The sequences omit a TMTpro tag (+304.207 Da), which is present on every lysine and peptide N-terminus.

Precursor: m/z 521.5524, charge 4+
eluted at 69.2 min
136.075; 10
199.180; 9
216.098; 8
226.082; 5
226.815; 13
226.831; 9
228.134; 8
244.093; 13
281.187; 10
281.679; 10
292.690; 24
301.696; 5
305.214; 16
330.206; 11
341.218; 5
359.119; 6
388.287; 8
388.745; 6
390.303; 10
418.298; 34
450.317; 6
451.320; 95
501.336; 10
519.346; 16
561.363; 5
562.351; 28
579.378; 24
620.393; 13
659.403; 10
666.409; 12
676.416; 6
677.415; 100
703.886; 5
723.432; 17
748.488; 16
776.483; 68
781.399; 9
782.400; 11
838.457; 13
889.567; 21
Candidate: ITTGVLLNEDGSQK, near certain, 99%
Formula: C78[13C]14H157N19[15N]4O30 | Taxon: Bdellovibrio bacteriovorus
Ions assigned: 216.098 -> internal SQ, 226.082 -> internal NE-H2O, 228.134 -> internal LN, 244.093 -> internal NE, 281.679 -> y(2)-NH3++, 305.214 -> cleaved tag, 341.218 -> internal LLN, 359.119 -> internal NED, 390.303 -> a(1), 418.298 -> b(1), 451.320 -> y(1), 501.336 -> b(2)-H2O, 519.346 -> b(2), 561.363 -> y(2)-H2O, 562.351 -> y(2)-NH3, 579.378 -> y(2), 620.393 -> b(3), 659.403 -> b(4)-H2O, 666.409 -> y(3), 677.415 -> b(4), 723.432 -> y(4), 748.488 -> a(5), 776.483 -> b(5), 838.457 -> y(5), 889.567 -> b(6)

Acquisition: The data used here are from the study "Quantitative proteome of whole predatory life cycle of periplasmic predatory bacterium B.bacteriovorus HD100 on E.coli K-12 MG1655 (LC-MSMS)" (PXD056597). The analysed material came from Bdellovibrio bacteriovorus HD100. Conditions of this sample: strain: HD100 and K-12 MG1655; material: cell pellet; genotype: wild type; medium: Ca/HEPES buffer. Enzyme used for proteolysis: trypsin. The data come from Orbitrap Fusion Lumos.